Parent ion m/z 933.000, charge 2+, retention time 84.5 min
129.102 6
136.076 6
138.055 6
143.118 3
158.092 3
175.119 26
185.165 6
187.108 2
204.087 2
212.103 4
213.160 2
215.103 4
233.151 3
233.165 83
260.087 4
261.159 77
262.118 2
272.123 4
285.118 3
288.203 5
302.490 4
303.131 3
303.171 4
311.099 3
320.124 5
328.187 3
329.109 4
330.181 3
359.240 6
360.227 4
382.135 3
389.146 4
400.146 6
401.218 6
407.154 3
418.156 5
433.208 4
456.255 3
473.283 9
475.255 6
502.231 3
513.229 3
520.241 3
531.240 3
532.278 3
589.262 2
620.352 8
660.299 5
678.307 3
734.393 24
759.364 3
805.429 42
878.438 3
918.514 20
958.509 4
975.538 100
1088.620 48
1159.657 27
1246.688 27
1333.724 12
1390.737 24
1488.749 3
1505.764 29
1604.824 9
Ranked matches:
1. FLVDGSSALGLANFNAIR (prob. 99%)
Modified residues: none
Calculated monoisotopic mass: 1863.9843 Da
Cleavages seen: 16 of 17
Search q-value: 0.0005
From protein: Collagen alpha-3(VI) chain (COL6A3, P12111)
Location: 448-465
Measured neutral mass: 1863.985 Da
Fragment ions: y1-NH3 (158.092); y1 (175.119); int LV-CO (185.165); int VD-CO (187.108); int LV (213.160); int VD (215.103); a2 (233.165); int DGS (260.087); b2 (261.159); int NF (262.118); int VDG (272.123); y2 (288.203); int GSSA (303.131); int LVD (328.187); y3 (359.240); b3 (360.227); y4-NH3 (456.255); y4 (473.283); b4 (475.255); b5 (532.278); y5 (620.352); y6 (734.393); b8-H2O (759.364); y7 (805.429); y8 (918.514); y9-NH3 (958.509); y9 (975.538); y10 (1088.620); y11 (1159.657); y12 (1246.688); y13 (1333.724); y14 (1390.737); b15-H2O (1488.749); y15 (1505.764); y16 (1604.824)

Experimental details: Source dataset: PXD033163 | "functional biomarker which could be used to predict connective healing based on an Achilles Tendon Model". Sampled organism(s): Homo sapiens. Recorded for this sample: material: Achilles tendon biopsy; clinical group: acute Achilles tendon rupture; method: C18 nanoLC, Q Exactive HF, data-dependent HCD. The enzyme used for digestion was trypsin. Fragmentation = HCD.